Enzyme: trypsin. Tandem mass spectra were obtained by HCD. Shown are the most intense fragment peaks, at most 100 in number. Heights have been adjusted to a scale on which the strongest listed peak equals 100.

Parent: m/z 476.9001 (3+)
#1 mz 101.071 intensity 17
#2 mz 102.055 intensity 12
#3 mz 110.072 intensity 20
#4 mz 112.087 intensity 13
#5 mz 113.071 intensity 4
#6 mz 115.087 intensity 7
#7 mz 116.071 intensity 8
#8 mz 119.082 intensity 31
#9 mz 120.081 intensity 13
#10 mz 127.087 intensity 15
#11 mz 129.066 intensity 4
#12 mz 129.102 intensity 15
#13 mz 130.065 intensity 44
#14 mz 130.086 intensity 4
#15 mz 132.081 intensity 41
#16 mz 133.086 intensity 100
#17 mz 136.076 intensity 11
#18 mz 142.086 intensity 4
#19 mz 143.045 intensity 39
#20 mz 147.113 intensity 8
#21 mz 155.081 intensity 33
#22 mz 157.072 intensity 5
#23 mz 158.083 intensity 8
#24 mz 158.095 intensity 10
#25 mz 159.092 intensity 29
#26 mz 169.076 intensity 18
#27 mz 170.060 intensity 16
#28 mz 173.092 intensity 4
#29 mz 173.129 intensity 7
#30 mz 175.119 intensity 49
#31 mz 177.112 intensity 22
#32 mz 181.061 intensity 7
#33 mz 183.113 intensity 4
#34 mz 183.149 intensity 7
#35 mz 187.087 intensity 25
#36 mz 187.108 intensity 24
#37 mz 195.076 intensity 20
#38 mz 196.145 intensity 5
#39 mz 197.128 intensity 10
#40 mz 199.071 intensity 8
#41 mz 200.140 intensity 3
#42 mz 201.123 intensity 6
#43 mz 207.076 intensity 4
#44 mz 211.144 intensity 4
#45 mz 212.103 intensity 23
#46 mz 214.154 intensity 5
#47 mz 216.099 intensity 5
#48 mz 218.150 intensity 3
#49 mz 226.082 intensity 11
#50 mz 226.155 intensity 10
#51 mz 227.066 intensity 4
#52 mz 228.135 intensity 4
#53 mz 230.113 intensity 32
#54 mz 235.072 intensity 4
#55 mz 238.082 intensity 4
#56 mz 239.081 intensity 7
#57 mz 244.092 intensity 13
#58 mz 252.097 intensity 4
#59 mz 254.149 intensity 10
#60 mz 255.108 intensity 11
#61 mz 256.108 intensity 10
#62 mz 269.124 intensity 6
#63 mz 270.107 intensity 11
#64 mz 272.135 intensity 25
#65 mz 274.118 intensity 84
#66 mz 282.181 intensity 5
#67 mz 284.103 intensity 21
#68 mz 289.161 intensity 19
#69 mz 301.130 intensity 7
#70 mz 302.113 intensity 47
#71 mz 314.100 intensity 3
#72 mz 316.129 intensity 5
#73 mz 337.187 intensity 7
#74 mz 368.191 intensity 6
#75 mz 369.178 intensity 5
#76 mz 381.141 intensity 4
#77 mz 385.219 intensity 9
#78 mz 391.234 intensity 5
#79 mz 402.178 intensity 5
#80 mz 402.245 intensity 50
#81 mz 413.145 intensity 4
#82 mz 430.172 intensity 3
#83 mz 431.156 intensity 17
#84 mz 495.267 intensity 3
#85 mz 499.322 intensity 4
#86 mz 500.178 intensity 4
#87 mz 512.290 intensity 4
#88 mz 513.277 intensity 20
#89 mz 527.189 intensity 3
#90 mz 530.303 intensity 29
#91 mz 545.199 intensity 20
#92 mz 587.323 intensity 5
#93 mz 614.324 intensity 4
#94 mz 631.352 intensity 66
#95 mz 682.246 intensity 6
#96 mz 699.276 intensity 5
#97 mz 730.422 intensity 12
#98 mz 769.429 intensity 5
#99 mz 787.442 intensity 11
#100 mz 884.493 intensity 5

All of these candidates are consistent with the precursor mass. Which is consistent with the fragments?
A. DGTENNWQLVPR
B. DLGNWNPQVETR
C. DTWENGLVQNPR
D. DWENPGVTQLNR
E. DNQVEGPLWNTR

Choice D (DWENPGVTQLNR). Matched b and y ions by option: 1 for A, 1 for B, 1 for C, 12 for D and 1 for E.

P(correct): 99%
Peak annotations: 101.071 [Imm-Q], 102.055 [Imm-E], 112.087 [Imm-R-NH3], 158.095 [y1-NH3], 159.092 [Imm-W], 175.119 [y1], 254.149 [internal PGV], 269.124 [internal NPG], 272.135 [y2-NH3], 274.118 [a2], 284.103 [b2-H2O], 289.161 [y2], 302.113 [b2], 368.191 [internal NPGV], 385.219 [y3-NH3], 402.245 [y3], 413.145 [b3-H2O], 430.172 [internal WEN], 431.156 [b3], 512.290 [y4-H2O], 513.277 [y4-NH3], 527.189 [b4-H2O], 530.303 [y4], 545.199 [b4], 614.324 [y5-NH3], 631.352 [y5], 682.246 [b6-NH3], 699.276 [b6], 730.422 [y6], 769.429 [y7-H2O], 787.442 [y7], 884.493 [y8]